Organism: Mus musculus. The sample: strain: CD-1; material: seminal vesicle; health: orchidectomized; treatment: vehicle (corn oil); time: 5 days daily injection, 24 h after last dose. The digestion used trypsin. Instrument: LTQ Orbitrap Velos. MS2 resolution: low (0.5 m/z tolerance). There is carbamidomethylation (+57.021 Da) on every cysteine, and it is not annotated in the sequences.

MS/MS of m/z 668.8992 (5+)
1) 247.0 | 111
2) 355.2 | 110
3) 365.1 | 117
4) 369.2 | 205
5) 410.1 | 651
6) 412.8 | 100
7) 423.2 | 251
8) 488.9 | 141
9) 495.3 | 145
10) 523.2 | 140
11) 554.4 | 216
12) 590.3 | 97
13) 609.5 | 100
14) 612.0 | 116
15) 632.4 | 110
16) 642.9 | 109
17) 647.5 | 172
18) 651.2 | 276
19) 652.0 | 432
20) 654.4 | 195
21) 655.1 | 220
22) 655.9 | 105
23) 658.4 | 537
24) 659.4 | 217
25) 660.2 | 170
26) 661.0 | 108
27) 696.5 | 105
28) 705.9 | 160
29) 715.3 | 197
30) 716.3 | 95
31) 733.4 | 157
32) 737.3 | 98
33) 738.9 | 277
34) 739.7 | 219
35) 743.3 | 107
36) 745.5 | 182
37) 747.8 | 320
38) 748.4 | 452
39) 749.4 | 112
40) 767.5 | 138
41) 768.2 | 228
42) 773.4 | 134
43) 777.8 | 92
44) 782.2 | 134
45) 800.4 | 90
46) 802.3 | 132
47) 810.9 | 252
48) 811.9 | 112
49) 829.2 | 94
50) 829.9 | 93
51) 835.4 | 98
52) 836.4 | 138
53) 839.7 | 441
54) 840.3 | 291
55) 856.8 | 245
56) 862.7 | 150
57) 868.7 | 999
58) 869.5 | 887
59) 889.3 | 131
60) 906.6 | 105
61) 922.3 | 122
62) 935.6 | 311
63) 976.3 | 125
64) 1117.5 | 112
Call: SKHPSSISSESFHEESSSSSEMSSSGGHFGLK
Match probability: 0.99
Runners-up: none found
Chemical formula: C138H210N40O55S
Calculated mass: 3339.4586 Da
Share of listed intensity explained: 34%
Bond coverage: 11 of 31
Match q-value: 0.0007
Source protein: Seminal vesicle secretory protein 5 (Svs5, P30933)
Taxon: Mus musculus
Neutral mass: 3339.460 Da
Order taken from the database: S1-S5, S9-S11, F12-E15, S16-E21, G27-K32
Assigned peaks:
868.7  y25^3
658.4  y6
839.7  y24^3
935.6  y27^3
738.9  y21^3
659.4  y6+i
554.4  y11^2
369.2  b7^2
715.3  y7
488.9  y10^2
836.4  y17^2
802.3  y8
976.3  y10
1117.5  b21^2
906.6  y26^3
412.8  b8^2
835.4  b15^2
737.3  b7
716.3  y7+i